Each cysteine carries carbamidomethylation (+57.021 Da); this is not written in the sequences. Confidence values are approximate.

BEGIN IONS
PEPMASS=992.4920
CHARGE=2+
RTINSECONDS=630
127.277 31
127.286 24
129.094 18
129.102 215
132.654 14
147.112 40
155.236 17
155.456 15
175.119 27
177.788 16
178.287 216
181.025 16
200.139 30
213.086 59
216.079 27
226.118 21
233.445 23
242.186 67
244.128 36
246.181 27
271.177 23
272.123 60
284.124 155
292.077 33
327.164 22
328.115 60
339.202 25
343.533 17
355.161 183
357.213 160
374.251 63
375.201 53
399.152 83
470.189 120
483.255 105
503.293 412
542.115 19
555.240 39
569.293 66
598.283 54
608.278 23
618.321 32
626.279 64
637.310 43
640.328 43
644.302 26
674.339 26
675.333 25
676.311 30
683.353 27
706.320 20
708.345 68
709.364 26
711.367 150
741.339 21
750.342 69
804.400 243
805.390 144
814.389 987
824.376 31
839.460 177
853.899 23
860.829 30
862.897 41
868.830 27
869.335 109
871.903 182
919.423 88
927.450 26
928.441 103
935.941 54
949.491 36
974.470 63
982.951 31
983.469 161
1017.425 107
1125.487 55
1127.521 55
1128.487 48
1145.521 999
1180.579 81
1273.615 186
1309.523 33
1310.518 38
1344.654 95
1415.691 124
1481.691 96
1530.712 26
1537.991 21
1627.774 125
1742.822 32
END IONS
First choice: IKDPDAAKPEDWDERAK
Probability correct: 0.99
PTMs: none | Calculated monoisotopic mass: 1982.9698 Da | Precursor mass error: -0.2 ppm | Explained intensity: 72% | Backbone bonds with an ion: 13 of 16 | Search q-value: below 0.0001 | Protein match: Calreticulin (Calr, P14211) | Position in protein: 208-224 | Organism: Mus musculus | Order taken from the database: I1-K2, P9-E10, R15-A16
Assigned peaks: y1-H2O+ (129.102), y1+ (147.112), y2-H2O+ (200.139), internal-DP (213.086), b2+ (242.186), internal-KD (244.128), internal-AAK (271.177), internal-PDA (284.124), internal-DPD (328.115), b3-H2O+ (339.202), internal-PDAA (355.161), b3+ (357.213), y3+ (374.251), internal-DPDA (399.152), internal-PDAAK (483.255), y4+ (503.293), b5+ (569.293), y5+ (618.321), y10++ (637.310), b6+ (640.328), y12++ (708.345), b7+ (711.367), y6+ (804.400), y14-H2O++ (805.390), y14++ (814.389), b8+ (839.460), y15-H2O++ (862.897), y15++ (871.903), y7+ (919.423), y9-H2O+ (1127.521), y9-NH3+ (1128.487), y9+ (1145.521), b11+ (1180.579), y10+ (1273.615), y11+ (1344.654), y12+ (1415.691), b13+ (1481.691), y13+ (1530.712), y14+ (1627.774)

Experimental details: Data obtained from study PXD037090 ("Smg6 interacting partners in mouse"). The sample under study is from Mus musculus. Experimental condition: material: chromatoid body from testis; genotype: Smg6 germ-cell conditional knockout (Ngn3-Cre); extract: DDX4 immunoprecipitation (chromatoid body isolation). Proteolytic enzyme: trypsin. Measured on LTQ Orbitrap Elite (HCD).